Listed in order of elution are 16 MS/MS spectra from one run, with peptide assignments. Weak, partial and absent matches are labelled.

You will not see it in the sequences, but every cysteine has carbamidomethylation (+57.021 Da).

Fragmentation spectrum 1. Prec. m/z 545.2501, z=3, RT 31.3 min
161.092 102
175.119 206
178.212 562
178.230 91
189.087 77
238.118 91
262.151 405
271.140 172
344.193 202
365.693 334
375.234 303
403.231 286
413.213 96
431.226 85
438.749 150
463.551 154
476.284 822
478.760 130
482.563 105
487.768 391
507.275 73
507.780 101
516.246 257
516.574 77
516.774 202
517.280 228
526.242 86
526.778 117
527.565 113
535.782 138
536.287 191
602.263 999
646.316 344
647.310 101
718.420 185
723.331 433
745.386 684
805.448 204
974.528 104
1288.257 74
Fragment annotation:
175.119: y(1)+ +R
365.693: y(6)++
602.263: y(11)++
723.331: y(12)++ +K(+114.04)
189.087: b(2)+ +ST
431.226: b(3)+ +K(+114.04)
413.213: b(3)-H2O+
161.092: a(2)+
403.231: a(3)+
516.246: int. TK(+114.04)GD
Top hit: STK(+114.04)GDGEDNRPGMR, probability 0.90
Molecular formula: C62H104N24O26S; Bonds covered: 4 of 13; From protein: Muskelin (MKLN1, Q9UL63); Position in protein: 258-271; Taxon: Homo sapiens; Order not shown by the fragments: S1-T2, G4-D8, N9-M13

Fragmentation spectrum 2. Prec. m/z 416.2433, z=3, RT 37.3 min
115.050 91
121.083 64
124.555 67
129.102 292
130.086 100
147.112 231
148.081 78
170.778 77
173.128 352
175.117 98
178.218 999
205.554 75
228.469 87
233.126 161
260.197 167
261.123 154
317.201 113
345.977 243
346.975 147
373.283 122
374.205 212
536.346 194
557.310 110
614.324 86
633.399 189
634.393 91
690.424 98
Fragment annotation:
147.112: y(1)+ +K
260.197: y(2)+ +L
373.283: y(3)+ +L
536.346: y(4)+ +Y
633.399: y(5)+ +P
317.201: y(5)++
614.324: b(4)+
129.102: y(1)-H2O+
130.086: y(1)-NH3+
374.205: int. PYL
Top hit: KK(+114.04)QDPYLLK, probability 0.55 / K(+114.04)KQDPYLLK, probability 0.45
The doubt is over which residue is modified.
From protein: Transducin beta-like protein 2 (TBL2, Q9Y4P3); Position in protein: 314-322; Taxon: Homo sapiens

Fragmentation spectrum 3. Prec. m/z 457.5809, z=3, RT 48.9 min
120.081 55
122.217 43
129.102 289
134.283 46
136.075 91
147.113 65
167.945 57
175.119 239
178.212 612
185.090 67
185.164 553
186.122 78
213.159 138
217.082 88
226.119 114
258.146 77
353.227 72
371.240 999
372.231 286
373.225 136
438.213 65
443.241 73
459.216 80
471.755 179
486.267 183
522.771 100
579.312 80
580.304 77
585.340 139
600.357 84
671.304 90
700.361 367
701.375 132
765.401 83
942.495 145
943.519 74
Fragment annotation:
175.119: y(1)+ +R
371.240: y(3)+ +PV
186.122: y(3)++
486.267: y(4)+ +D
585.340: y(5)+ +V
700.361: y(6)+ +D
942.495: y(7)+ +K(+114.04)
471.755: y(7)++
213.159: b(2)+ +VL
443.241: b(7)++
353.227: y(3)-H2O+
185.164: a(2)+
217.082: int. SE
459.216: int. SEK(+114.04)
Top hit: VLSEK(+114.04)DVDPVR, probability 0.99
Molecular formula: C58H99N17O21; Bonds covered: 7 of 10; From protein: DNA-directed RNA polymerase II subunit RPB1 (POLR2A, P24928); Position in protein: 1346-1356; Taxon: Homo sapiens; Order not shown by the fragments: V1-L2, S3-E4, P9-V10

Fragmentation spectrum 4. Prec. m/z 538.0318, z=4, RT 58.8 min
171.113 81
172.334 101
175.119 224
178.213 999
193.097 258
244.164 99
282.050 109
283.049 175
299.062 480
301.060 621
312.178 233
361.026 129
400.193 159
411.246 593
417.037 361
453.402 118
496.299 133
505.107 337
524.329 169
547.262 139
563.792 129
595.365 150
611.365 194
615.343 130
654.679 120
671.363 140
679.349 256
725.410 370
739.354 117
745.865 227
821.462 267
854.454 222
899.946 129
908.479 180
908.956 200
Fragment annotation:
175.119: y(1)+ +R
312.178: y(2)+ +H
411.246: y(3)+ +V
524.329: y(4)+ +I
611.365: y(5)+ +S
725.410: y(6)+ +N
854.454: y(7)+ +E
908.479: y(14)++
679.349: y(16)+++ +GY
171.113: b(2)+ +IG
899.946: y(14)-NH3++
Top hit: IGYSFK(+114.04)KDEIENSIVHR, probability 0.50 / IGYSFKK(+114.04)DEIENSIVHR, probability 0.45
The doubt is over which residue is modified.
From protein: U3 small nucleolar RNA-associated protein 6 homolog (UTP6, Q9NYH9); Position in protein: 75-91; Taxon: Homo sapiens

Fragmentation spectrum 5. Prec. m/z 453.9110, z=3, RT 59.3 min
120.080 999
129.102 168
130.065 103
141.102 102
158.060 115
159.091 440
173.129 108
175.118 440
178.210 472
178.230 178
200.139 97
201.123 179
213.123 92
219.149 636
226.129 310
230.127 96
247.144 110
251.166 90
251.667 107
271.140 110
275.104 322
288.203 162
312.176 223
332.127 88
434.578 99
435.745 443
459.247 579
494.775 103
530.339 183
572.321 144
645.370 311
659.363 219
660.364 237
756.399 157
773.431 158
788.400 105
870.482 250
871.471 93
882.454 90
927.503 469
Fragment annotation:
175.118: y(1)+ +R
288.203: y(2)+ +L
530.339: y(3)+ +K(+114.04)
645.370: y(4)+ +D
773.431: y(5)+ +Q
870.482: y(6)+ +P
435.745: y(6)++
927.503: y(7)+ +G
247.144: b(2)+ +FV
756.399: y(5)-NH3+
219.149: a(2)+
120.080: immonium F
159.091: immonium W
Top hit: FVWGPQDK(+114.04)LR, probability 0.99
Molecular formula: C63H94N18O16; Bonds covered: 8 of 9; From protein: Opioid growth factor receptor (OGFR, Q9NZT2); Position in protein: 284-293; Taxon: Homo sapiens; Order not shown by the fragments: F1-V2

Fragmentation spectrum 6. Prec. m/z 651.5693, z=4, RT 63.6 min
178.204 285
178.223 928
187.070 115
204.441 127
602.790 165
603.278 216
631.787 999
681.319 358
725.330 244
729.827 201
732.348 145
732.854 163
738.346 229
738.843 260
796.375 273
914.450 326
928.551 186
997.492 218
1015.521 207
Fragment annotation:
725.330: y(5)+
796.375: y(6)+ +A
603.278: y(11)++
631.787: y(12)++ +G
681.319: y(13)++ +V
738.346: y(14)++ +N
914.450: b(8)+
729.827: y(14)-NH3++
997.492: b(9)-H2O+
738.843: y(14)++ iso1
Top hit: YSAVHWVATLNVGSGGAHASYYHR, probability 0.90
Molecular formula: C118H167N35O33; Bonds covered: 7 of 23; From protein: Mitochondrial import receptor subunit TOM40B (TOMM40L, Q969M1); Position in protein: 201-224; Taxon: Homo sapiens; Order not shown by the fragments: Y1-A8, T9-L10, S14-H18, S20-R24

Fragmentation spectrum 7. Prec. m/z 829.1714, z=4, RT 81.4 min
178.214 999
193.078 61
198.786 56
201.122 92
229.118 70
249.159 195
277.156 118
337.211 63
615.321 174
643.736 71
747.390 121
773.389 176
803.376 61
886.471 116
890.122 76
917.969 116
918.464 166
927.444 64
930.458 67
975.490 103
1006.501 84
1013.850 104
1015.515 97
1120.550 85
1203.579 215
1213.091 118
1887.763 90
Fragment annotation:
918.464: y(7)+
747.390: y(12)++
917.969: y(15)++ +NNI
1120.550: y(18)++ +EYI
1213.091: y(20)++ +GQ
975.490: y(23)+++ +EQK(+114.04)
277.156: b(2)+ +YL
1203.579: b(9)+
249.159: a(2)+
Top hit: YLLEQK(+114.04)GQEYINNIHLTHSLEECLVR, probability 0.90
Molecular formula: C145H229N41O46S; Bonds covered: 8 of 25; From protein: E3 ubiquitin-protein ligase XIAP (XIAP, P98170); Position in protein: 329-354; Taxon: Homo sapiens; Order not shown by the fragments: Y1-L2, E4-K6, G7-Q8, Y10-I11, N12-I14, H15-S19, L20-R26

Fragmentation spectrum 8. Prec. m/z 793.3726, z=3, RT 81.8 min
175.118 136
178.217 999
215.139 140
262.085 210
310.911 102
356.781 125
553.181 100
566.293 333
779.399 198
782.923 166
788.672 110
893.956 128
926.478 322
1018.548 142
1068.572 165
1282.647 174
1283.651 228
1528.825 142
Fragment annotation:
175.118: y(1)+ +R
566.293: y(4)+ +LYD
779.399: y(6)+ +NV
926.478: y(7)+ +F
1282.647: y(9)+ +NK(+114.04)
262.085: b(2)+ +TC
1283.651: y(9)+ iso1
Top hit: TCNTMNQFVNK(+114.04)FNVLYDR, probability 0.90
Molecular formula: C102H156N30O32S2; Bonds covered: 6 of 17; From protein: COP9 signalosome complex subunit 6 (COPS6, Q7L5N1); Position in protein: 298-315; Taxon: Homo sapiens; Order not shown by the fragments: T1-C2, N3-V9, N10-K11, N13-V14, L15-D17

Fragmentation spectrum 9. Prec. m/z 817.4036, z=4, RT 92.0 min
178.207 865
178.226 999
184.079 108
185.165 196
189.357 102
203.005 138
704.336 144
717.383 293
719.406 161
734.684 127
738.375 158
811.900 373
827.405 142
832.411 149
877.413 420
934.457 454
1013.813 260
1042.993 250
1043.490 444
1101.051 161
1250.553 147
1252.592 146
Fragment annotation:
717.383: y(7)+
832.411: y(8)+ +D
811.900: y(15)++
877.413: y(16)++ +M
1042.993: y(19)++ +SMI
827.405: b(7)+
185.165: a(2)+
1043.490: y(19)++ iso1
Top hit: VLQDWNALK(+114.04)SMIMFGSQENKDPLSASSR, probability 0.60

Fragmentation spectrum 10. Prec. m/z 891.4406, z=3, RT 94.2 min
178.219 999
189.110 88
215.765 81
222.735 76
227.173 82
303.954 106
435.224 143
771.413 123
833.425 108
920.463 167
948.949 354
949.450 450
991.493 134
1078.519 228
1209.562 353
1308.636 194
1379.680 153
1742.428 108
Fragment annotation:
833.425: y(5)+
920.463: y(6)+ +S
991.493: y(7)+ +A
1078.519: y(8)+ +S
1209.562: y(9)+ +M
1308.636: y(10)+ +V
1379.680: y(11)+ +A
948.949: y(16)++
435.224: b(4)+
949.450: y(16)++ iso1
Top hit: YSALIEVPDGFTAVMSASTWEK(+114.04)R, probability 0.90
Molecular formula: C119H182N30O38S; Bonds covered: 9 of 22; From protein: Aminopeptidase B (RNPEP, Q9H4A4); Position in protein: 191-213; Taxon: Homo sapiens; Order not shown by the fragments: Y1-L4, I5-V7, P8-T12, T19-R23

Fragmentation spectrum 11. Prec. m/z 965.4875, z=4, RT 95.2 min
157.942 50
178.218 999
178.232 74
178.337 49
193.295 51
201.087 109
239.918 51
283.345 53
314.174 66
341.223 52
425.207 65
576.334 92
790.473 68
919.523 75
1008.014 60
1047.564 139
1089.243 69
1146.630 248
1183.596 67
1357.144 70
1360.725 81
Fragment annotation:
576.334: y(5)+
790.473: y(7)+ +TL
1047.564: y(9)+ +EQ
1146.630: y(10)+ +V
201.087: b(2)+ +EA
314.174: b(3)+ +I
1357.144: b(24)++
425.207: b(4)-H2O+
Top hit: EAIESAIGGNAYQHSK(+114.04)VNQWTTNVVEQTLSQLTK, probability 0.60

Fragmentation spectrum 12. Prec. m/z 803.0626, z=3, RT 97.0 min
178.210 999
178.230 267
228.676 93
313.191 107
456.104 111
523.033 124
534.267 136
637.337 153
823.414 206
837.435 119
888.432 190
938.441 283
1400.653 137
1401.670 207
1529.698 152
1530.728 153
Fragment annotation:
637.337: y(4)+
823.414: y(6)+ +AD
938.441: y(7)+ +D
1400.653: y(10)+ +GYK(+114.04)
1529.698: y(11)+ +E
888.432: y(13)++ +FV
Top hit: VGSFQLFVEGYK(+114.04)DADYWLR, probability 0.90
Molecular formula: C113H159N27O32; Bonds covered: 6 of 18; From protein: Phosphatidylinositol 4-kinase type 2-alpha (PI4K2A, Q9BTU6); Position in protein: 257-275; Taxon: Homo sapiens; Order not shown by the fragments: V1-L6, F7-V8, G10-K12, A14-D15, Y16-R19

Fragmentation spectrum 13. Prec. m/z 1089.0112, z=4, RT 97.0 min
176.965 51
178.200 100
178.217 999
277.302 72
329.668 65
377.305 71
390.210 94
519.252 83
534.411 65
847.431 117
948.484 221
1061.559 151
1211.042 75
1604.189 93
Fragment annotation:
390.210: y(3)+ +SQR
519.252: y(4)+ +E
847.431: y(7)+ +SQL
948.484: y(8)+ +T
1061.559: y(9)+ +L
Top hit: IVQYECEGDTCQEEK(+114.04)IDALQLEYSYLLTSQLESQR, probability 0.60

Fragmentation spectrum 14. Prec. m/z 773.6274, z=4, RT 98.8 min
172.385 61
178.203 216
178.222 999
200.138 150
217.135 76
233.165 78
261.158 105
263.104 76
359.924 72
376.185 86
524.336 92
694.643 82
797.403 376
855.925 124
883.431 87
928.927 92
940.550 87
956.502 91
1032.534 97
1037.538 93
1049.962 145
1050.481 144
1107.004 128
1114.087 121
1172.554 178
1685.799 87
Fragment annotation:
524.336: y(4)+
797.403: y(13)++
1049.962: y(17)++
263.104: b(2)+ +FD
376.185: b(3)+ +L
Top hit: FDLLFIMLDQM(+15.99)DPEQDREISDHVLR, probability 0.50 / FDLLFIM(+15.99)LDQMDPEQDREISDHVLR, probability 0.05
The doubt is over which residue is modified.

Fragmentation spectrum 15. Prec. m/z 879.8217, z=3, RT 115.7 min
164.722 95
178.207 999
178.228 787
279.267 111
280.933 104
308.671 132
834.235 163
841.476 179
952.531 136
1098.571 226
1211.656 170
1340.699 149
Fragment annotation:
841.476: y(7)+
1098.571: y(9)+ +QE
1211.656: y(10)+ +I
1340.699: y(11)+ +E
952.531: y(8)-H2O+
Top hit: LTK(+114.04)LQSVQALTEIQEFISFISK, probability 0.60

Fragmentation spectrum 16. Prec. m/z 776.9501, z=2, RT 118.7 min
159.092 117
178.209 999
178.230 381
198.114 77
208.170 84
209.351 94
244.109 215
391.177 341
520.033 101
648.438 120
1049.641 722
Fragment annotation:
1049.641: y(9)+
244.109: b(2)+ +WG
391.177: b(3)+ +F
159.092: immonium W
Top hit: WGFIPLVIYLGFK, probability 0.90
Molecular formula: C82H117N15O15; Bonds covered: 3 of 12; From protein: Mitochondrial import receptor subunit TOM7 homolog (TOMM7, Q9P0U1); Position in protein: 25-37; Taxon: Homo sapiens; Order not shown by the fragments: W1-G2, P5-K13

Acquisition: Sampled organism(s): Homo sapiens. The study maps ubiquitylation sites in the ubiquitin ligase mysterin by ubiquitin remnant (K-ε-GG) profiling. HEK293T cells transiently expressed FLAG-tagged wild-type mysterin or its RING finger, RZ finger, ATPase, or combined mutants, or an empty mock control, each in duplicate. Recorded for this sample: strain: HEK293T; material: cells; genotype: mysterin RING finger and RZ finger mutant (H4014N/H4509A) overexpression; extract: K-ε-GG ubiquitin remnant peptide enrichment. The protein sample was treated with trypsin for digestion. Instrument: Orbitrap Fusion Lumos; fragmentation: HCD.